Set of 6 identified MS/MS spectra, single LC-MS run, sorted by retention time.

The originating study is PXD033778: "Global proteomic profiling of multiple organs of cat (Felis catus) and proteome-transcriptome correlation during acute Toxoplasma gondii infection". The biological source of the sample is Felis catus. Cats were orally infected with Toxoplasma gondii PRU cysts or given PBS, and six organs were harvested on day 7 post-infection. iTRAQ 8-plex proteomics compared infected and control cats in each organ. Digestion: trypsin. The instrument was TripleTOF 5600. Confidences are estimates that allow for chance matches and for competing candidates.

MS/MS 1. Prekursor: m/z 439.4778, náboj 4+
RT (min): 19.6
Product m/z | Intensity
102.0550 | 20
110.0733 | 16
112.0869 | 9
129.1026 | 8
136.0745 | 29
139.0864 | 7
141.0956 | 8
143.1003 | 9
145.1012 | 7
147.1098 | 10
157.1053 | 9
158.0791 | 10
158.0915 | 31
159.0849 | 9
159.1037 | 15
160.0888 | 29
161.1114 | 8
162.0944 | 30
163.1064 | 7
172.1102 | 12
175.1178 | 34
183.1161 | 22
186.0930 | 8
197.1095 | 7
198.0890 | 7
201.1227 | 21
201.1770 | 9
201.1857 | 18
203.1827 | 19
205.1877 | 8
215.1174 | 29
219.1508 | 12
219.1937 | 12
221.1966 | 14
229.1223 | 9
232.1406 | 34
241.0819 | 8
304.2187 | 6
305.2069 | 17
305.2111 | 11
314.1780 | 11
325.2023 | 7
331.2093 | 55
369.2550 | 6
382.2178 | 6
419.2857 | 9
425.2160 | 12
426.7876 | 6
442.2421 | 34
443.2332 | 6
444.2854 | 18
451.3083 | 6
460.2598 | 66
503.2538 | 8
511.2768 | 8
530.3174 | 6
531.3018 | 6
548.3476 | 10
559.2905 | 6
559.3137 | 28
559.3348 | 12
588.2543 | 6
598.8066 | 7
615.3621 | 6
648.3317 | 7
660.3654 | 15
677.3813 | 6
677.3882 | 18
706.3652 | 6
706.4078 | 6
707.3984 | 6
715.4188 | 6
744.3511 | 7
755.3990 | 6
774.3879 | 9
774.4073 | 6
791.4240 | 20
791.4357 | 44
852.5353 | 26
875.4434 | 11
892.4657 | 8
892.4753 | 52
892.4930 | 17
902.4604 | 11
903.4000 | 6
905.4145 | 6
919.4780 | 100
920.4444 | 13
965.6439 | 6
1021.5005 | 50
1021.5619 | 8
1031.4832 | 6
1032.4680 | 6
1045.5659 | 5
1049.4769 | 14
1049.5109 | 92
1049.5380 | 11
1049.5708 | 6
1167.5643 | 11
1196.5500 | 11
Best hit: (itraq8)-RSENEEFVEVGR (0.99)
Mods: an iTRAQ 8-plex tag on the N-terminus
Precursor error: -4.6 ppm
Ion assignments:
102.06  imm E
112.09  imm R-NH3
158.09  y1-NH3
175.12  y1
215.12  y2-NH3
232.14  y2
305.21  tag ion
314.18  y3-NH3
331.21  y3
442.24  y4-H2O
443.23  y4-NH3
460.26  y4
548.35  b2
559.31  y5
598.81  b7++
648.33  b8++
660.37  b3-NH3
677.39  b3
774.41  b4-NH3
791.44  b4
902.46  b5-H2O
1049.51  b6

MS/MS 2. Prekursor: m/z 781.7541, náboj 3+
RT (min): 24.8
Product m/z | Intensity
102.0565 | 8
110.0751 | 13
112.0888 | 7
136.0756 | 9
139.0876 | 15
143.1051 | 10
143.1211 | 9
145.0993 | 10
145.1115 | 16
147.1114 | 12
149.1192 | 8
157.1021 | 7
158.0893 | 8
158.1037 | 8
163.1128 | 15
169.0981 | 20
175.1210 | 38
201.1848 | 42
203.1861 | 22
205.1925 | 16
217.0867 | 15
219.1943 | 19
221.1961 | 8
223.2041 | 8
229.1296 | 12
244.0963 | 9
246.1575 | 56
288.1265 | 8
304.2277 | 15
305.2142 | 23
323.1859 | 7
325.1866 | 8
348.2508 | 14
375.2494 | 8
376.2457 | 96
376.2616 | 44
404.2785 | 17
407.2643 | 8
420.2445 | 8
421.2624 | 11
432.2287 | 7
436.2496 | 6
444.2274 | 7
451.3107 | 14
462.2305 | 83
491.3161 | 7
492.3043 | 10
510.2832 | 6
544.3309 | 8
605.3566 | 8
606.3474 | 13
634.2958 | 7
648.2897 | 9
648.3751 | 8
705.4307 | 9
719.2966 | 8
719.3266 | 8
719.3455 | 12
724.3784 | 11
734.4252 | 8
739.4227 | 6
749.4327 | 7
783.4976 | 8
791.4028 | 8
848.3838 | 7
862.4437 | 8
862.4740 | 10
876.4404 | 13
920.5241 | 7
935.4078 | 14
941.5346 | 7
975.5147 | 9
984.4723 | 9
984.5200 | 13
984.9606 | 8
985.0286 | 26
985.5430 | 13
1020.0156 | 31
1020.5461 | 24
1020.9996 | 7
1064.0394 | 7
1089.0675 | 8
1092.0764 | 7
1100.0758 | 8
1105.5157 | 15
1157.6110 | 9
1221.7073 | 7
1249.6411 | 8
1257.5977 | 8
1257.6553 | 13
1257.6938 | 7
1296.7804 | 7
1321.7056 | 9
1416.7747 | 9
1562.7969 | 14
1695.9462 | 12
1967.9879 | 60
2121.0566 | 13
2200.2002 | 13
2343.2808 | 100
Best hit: (itraq8)-APAIRPGGTLGLSEAADSEAR (0.99)
Mods: an iTRAQ 8-plex tag on the N-terminus
Precursor error: -3.9 ppm
Ion assignments:
158.09  y1-NH3
175.12  y1
229.13  y2-NH3
246.16  y2
305.21  tag ion
348.25  a1
376.25  b1
407.26  b5++
444.23  y4-H2O
462.23  y4
544.33  b3
648.29  y6
719.33  y7
848.38  y8
935.41  y9
941.53  b17++
975.51  y20-H2O++
984.52  y20++
985.03  b18++
1105.52  y11
1221.71  b10-NH3
1695.95  b15
1967.99  y20

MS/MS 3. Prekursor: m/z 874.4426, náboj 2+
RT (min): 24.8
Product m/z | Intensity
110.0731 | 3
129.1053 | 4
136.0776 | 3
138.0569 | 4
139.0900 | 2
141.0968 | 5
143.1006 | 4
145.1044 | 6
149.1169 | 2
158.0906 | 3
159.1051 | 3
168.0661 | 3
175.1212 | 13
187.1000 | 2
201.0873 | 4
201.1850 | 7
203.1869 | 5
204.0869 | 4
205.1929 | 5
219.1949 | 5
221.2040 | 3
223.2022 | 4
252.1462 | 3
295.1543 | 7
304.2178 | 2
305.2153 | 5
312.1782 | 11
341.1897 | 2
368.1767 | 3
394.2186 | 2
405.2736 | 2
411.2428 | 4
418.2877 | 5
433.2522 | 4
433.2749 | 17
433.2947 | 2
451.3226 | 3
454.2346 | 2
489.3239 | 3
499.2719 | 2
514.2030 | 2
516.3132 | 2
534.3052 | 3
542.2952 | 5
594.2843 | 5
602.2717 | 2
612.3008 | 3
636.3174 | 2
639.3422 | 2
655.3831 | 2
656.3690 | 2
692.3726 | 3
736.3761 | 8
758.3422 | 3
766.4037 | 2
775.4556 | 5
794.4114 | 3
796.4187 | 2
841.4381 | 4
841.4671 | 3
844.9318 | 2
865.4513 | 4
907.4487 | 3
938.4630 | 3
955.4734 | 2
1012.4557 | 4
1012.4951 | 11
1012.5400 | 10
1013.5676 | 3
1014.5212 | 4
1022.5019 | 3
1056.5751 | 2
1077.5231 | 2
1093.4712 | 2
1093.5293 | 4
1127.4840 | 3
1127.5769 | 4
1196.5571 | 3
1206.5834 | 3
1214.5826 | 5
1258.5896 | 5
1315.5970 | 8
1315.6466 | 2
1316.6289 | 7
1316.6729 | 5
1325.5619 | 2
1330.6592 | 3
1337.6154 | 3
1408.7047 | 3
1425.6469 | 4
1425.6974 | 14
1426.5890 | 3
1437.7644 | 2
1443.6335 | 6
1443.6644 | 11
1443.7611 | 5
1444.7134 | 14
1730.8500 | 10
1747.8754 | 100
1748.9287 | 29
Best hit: (itraq8)-QTSDGNWLMVHR (0.99)
Mods: an iTRAQ 8-plex tag on the N-terminus
Precursor error: -4.1 ppm
Ion assignments:
110.07  imm H
158.09  y1-NH3
175.12  y1
295.15  y2-NH3
305.22  tag ion
312.18  y2
368.18  internal MVH
394.22  y3-NH3
405.27  a1
411.24  y3
433.27  b1
516.31  b2-H2O
542.30  y4
655.38  y5
736.38  b4
841.44  y6
865.45  prec-H2O++
907.45  b6
938.46  y7-NH3
1012.50  y8
1093.53  b7
1196.56  y10-H2O
1206.58  b8
1214.58  y10
1315.60  y11

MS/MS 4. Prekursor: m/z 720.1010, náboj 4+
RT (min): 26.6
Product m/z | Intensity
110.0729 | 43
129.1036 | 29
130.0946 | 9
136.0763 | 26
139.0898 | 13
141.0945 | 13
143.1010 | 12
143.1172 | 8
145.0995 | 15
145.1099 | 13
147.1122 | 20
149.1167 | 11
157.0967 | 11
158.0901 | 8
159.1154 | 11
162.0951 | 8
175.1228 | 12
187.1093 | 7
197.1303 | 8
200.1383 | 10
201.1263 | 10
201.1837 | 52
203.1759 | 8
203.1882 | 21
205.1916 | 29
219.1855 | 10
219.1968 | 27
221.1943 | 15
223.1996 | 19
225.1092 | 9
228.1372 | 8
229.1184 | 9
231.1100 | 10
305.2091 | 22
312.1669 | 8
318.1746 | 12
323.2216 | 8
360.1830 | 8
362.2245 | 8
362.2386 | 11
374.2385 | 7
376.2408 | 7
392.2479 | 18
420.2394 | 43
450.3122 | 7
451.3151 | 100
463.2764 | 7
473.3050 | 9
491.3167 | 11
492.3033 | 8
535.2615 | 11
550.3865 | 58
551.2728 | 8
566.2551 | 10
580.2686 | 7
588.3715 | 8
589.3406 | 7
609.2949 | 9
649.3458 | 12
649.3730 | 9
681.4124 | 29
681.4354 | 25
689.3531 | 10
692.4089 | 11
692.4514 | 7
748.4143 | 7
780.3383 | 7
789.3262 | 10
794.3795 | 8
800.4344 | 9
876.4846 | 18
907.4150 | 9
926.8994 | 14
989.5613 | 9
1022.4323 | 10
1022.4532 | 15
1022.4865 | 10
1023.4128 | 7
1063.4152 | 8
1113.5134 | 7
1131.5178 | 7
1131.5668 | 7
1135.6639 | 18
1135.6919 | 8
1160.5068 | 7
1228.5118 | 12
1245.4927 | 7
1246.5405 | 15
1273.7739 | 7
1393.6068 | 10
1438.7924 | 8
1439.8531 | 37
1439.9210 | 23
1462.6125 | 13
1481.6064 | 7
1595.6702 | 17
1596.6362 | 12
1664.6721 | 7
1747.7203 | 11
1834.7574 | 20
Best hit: (itraq8)-DMGGQNDHSFSDSTSVNIMVK(itraq8) (0.99)
Mods: an iTRAQ 8-plex tag on the N-terminus and an iTRAQ 8-plex tag on K21
Precursor error: -5.0 ppm
Ion assignments:
110.07  imm H
392.25  a1
420.24  b1
451.32  y1
550.39  y2
551.27  b2
580.27  b8++
589.34  y8-H2O++
681.44  y3
789.33  b12-H2O++
907.42  b6
926.90  b15-H2O++
1022.45  b7
1228.51  b9-H2O
1246.54  b9
1393.61  b10
1462.61  b11-H2O
1595.67  b12
1664.67  b13-H2O

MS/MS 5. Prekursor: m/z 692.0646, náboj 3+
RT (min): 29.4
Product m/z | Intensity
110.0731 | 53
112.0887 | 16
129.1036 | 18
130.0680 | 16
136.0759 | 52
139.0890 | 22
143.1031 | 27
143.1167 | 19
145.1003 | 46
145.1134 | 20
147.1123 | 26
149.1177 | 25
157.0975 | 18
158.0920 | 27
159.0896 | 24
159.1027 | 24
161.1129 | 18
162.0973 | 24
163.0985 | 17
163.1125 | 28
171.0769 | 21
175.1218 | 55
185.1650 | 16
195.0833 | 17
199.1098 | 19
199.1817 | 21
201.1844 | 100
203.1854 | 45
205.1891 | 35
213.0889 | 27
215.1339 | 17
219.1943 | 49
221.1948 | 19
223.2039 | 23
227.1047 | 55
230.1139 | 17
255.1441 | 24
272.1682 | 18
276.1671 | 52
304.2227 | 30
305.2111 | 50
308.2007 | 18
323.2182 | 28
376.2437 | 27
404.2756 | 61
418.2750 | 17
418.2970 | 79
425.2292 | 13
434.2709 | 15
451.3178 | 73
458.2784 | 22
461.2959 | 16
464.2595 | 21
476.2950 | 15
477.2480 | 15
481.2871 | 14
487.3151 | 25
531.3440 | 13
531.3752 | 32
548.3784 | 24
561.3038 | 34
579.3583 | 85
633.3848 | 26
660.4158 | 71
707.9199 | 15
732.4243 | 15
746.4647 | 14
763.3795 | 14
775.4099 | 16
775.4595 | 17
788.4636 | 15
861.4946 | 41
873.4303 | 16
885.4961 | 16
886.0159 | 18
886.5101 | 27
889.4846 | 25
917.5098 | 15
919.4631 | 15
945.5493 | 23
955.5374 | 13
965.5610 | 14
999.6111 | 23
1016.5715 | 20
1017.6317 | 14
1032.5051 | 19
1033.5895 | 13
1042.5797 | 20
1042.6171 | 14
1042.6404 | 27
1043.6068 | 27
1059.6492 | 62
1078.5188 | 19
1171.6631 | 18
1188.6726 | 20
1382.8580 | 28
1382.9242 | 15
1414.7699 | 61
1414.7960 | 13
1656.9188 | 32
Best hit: (itraq8)-LLEPEEPGLGRPPLPR (0.99)
Mods: an iTRAQ 8-plex tag on the N-terminus
Precursor error: -8.2 ppm
Ion assignments:
158.09  y1-NH3
175.12  y1
255.14  y2-NH3
272.17  y2
305.21  tag ion
418.30  b1
481.29  internal PGLGR
531.38  b2
579.36  y5
660.42  b3
775.46  y7-NH3
886.51  b5
945.55  y9-NH3
1042.62  y10-NH3
1059.65  y10
1171.66  y11-NH3
1188.67  y11
1414.77  y13
1656.92  y15

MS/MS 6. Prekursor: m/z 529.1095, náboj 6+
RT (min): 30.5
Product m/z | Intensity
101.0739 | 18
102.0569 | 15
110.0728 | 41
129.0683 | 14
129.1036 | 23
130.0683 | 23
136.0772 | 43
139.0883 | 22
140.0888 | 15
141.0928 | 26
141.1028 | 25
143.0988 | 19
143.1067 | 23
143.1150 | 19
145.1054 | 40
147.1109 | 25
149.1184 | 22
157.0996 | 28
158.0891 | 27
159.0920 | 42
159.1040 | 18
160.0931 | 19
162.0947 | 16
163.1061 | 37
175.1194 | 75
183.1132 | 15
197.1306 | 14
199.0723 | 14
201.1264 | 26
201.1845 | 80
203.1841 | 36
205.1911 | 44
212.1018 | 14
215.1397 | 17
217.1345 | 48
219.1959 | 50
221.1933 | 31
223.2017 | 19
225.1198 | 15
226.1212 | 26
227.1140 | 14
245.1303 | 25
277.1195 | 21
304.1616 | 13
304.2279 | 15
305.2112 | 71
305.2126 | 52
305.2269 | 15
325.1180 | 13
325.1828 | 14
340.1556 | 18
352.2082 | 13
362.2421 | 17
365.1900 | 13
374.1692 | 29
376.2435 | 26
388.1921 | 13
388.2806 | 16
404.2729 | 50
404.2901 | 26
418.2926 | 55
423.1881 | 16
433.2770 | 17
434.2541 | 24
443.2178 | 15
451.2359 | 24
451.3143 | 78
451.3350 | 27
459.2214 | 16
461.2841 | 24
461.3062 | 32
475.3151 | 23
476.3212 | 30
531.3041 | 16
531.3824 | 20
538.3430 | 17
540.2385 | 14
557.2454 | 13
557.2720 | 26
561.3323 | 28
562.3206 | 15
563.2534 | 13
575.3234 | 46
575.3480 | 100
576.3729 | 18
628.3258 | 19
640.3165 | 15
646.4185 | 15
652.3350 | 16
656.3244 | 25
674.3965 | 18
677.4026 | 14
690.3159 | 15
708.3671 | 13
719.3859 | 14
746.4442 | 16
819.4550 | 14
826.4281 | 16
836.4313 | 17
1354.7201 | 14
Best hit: (itraq8)-VGNPFELDTQQGPQVDK(itraq8)EQFER (0.90)
Mods: an iTRAQ 8-plex tag on the N-terminus and an iTRAQ 8-plex tag on K17
Precursor error: -5.3 ppm
Ion assignments:
175.12  y1
226.12  y3++
304.16  y2
305.21  tag ion
451.24  y3
461.31  b2
575.35  b3
628.33  y7++
690.32  y5-H2O
819.46  b5
1354.72  y8